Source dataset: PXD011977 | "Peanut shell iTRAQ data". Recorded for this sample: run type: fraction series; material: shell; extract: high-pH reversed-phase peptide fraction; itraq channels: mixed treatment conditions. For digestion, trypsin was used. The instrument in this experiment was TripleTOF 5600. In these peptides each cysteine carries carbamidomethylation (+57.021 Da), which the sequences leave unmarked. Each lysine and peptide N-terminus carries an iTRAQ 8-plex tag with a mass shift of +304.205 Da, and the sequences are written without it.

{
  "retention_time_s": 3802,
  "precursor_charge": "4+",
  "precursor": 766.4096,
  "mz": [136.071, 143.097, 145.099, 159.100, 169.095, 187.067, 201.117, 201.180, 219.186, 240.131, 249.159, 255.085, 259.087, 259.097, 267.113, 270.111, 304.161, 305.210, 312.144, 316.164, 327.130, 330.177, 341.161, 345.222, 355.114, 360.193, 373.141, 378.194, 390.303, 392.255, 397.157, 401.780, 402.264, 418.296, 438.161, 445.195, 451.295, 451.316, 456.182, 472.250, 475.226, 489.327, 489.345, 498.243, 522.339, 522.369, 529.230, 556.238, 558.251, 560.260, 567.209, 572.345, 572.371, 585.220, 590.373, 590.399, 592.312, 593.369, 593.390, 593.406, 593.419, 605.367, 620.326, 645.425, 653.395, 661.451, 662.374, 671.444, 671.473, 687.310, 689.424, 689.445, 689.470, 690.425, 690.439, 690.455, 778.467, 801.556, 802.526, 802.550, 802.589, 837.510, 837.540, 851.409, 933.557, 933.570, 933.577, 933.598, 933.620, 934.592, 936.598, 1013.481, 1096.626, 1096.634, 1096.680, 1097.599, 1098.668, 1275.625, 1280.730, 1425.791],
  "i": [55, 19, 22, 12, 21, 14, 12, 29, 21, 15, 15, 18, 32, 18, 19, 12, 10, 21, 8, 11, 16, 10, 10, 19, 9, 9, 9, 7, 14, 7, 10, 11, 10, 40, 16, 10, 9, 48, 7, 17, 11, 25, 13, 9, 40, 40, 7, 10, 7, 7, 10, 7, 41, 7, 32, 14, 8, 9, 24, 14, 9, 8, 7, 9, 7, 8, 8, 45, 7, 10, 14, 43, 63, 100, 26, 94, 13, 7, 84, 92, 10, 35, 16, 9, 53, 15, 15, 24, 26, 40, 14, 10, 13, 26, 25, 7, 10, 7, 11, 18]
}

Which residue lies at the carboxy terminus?
Lysine, written K.

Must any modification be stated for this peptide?
None to report.

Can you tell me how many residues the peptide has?
The peptide has 23 residues.

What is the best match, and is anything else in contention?
IATVLMYLTDVEEGGETVFPAAK, 99%

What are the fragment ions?
451.32 = y1 +K | 593.39 = y3 +AA | 690.44 = y4 +P | 837.51 = y5 +F | 936.60 = y6 +V | 1280.73 = y10 | 418.30 = b1 +I | 489.33 = b2 +A | 590.37 = b3 +T | 689.45 = b4 +V | 802.53 = b5 +L | 933.58 = b6 +M | 1096.63 = b7 +Y | 1425.79 = b10 +LTD | 572.37 = b3-H2O | 671.44 = b4-H2O | 390.30 = a1 | 661.45 = a4 | 240.13 = int PAA | 316.16 = int FPA | 305.21 = cleaved tag